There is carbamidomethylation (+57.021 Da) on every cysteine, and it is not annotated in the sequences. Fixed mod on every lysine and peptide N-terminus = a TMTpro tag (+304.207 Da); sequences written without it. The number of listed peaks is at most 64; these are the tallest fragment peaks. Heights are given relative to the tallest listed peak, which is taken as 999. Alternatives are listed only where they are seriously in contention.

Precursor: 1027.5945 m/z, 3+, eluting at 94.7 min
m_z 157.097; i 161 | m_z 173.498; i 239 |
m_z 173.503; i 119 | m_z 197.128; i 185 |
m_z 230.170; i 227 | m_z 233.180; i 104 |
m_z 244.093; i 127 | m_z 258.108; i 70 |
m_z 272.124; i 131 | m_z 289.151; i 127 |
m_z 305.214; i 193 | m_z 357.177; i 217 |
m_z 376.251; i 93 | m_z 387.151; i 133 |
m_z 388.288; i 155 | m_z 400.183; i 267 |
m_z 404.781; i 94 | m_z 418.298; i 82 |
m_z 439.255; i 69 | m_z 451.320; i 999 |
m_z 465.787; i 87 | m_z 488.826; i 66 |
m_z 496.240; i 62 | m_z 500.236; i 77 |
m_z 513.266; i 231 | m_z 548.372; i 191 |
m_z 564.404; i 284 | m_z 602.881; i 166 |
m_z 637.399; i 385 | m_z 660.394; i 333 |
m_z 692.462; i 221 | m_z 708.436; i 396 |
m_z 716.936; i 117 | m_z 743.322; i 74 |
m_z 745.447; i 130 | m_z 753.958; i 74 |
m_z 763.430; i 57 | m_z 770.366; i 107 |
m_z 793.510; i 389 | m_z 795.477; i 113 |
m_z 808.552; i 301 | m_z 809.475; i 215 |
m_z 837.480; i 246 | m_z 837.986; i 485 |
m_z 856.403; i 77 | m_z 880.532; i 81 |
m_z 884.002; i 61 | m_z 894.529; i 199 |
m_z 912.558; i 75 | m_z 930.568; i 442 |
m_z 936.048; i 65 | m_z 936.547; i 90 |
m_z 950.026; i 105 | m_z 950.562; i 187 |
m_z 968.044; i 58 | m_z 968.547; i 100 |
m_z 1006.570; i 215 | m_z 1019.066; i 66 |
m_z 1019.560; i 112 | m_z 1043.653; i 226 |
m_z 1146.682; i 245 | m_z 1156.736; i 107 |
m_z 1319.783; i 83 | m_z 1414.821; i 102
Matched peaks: 451.320 [y1 +K], 637.399 [y2 +W], 708.436 [y3 +A], 837.480 [y4 +E], 950.562 [y5 +L], 1146.682 [y7 +PV], 376.251 [b1 +A], 808.552 [b2 +K], 404.781 [b2 2+], 488.826 [b4 2+ +PA], 602.881 [b6 2+ +LD], 1319.783 [b7 +D], 660.394 [b7 2+], 716.936 [b8 2+ +L], 745.447 [b9 2+ +G], 809.475 [b10 2+ +Q], 837.986 [b11 2+ +G], 894.529 [b12 2+ +L], 968.044 [b13 2+ +M(ox)], 197.128 [int. PV], 439.255 [int. PVLE], 305.214 [tag ion], 968.547 [b13 2+ isotope]
Candidate sequences:
1. AKPALDDLGQGLM(ox)PVLEAWK | confident, 99%
PTMs: oxidation on M13
Molecular formula: C122[13C]21H233N27[15N]6O38S
Mass error: +1.8 ppm
Intensity explained: 47%
Bond coverage: 16 of 19
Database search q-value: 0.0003
Protein match: Apolipoprotein A-I (Apoa1, P04639)
Residues: 224-243
Species: Rattus norvegicus
Measured neutral mass: 3079.762 Da
Residues the ladder does not order: P3-A4, L5-D6, P14-V15

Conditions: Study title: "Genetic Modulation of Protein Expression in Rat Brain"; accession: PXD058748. Sample: Rattus norvegicus. Recorded for this sample: material: whole brain. The protein sample was treated with trypsin for digestion. Fragment spectra were generated by HCD and measured on Orbitrap Fusion.